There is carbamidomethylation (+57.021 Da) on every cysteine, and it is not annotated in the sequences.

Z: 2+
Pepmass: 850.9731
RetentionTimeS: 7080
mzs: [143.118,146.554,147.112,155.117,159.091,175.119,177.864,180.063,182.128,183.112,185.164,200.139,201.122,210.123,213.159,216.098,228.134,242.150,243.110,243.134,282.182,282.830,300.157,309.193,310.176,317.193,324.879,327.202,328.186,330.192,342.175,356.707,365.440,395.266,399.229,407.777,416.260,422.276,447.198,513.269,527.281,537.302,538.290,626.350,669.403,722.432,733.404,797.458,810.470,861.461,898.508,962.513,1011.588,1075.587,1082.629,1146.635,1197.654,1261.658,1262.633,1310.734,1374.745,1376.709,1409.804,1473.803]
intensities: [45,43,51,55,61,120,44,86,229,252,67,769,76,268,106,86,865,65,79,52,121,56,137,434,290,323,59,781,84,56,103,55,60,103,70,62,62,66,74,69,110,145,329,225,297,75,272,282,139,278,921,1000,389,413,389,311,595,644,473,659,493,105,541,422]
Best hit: QVVIDAITQGM(+15.99)LVAAR
Conf.: 0.99
PTMs: oxidation on M11
Chemical formula: C73H129N21O23S
Calculated monoisotopic mass: 1699.9291 Da
Mass error: +1.5 ppm
Share of listed intensity explained: 82%
Bonds covered: 11 of 15
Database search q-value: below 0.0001
Organism: Bdellovibrio bacteriovorus
Assignments:
  175.12 y1
  317.19 y3
  416.26 y4
  733.40 y7
  861.46 y8
  962.51 y9
  1075.59 y10
  538.29 y10^2
  1146.64 y11
  1261.66 y12
  1374.75 y13
  1473.80 y14
  228.13 b2
  327.20 b3
  626.35 b6
  399.23 y4-NH3
  669.40 y7-CH4SO
  797.46 y8-CH4SO
  898.51 y9-CH4SO
  1011.59 y10-CH4SO
  1082.63 y11-CH4SO
  1197.65 y12-CH4SO
  1310.73 y13-CH4SO
  1409.80 y14-CH4SO
  210.12 b2-H2O
  309.19 b3-H2O
  310.18 b3-NH3
  422.28 b4-H2O
  537.30 b5-H2O
  200.14 a2
  185.16 int VI-CO
  213.16 int VI
  242.15 int VAA
  300.16 int IDA
  328.19 int VID

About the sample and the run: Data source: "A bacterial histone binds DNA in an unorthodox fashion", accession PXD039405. Sample details: organism: Bdellovibrio bacteriovorus; material: cells; extract: whole cell extract; method: Q Exactive, HCD, 120 min gradient. Digestion of the proteins employed trypsin. MS/MS fragmentation: HCD.